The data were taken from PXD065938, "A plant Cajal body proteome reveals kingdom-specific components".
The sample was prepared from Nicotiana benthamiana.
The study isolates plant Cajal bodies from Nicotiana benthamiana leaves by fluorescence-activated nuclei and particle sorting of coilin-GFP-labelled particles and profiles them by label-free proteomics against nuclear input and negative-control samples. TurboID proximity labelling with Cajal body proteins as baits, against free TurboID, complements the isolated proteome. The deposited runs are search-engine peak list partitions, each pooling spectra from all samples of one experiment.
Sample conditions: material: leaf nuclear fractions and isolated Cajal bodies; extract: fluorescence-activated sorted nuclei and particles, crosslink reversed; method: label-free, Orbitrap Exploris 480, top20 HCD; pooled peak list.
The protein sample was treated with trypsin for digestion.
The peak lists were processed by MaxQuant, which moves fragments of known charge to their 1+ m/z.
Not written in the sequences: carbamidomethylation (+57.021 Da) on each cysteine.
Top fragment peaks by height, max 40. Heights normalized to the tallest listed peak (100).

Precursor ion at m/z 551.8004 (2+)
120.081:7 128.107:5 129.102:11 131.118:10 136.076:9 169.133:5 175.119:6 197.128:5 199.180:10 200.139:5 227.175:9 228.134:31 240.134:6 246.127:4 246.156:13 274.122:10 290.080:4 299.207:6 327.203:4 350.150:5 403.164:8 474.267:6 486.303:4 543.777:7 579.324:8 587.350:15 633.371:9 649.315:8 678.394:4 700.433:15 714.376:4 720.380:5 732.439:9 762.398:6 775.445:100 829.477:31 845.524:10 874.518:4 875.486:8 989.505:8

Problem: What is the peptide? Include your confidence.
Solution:
1. LCEILLDAR: 0.99

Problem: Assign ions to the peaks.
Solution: 829.477 y7, 587.350 y5, 700.433 y6, 246.156 y2, 274.122 b2, 989.505 y8, 403.164 b3, 175.119 y1, 474.267 y4, 246.127 a2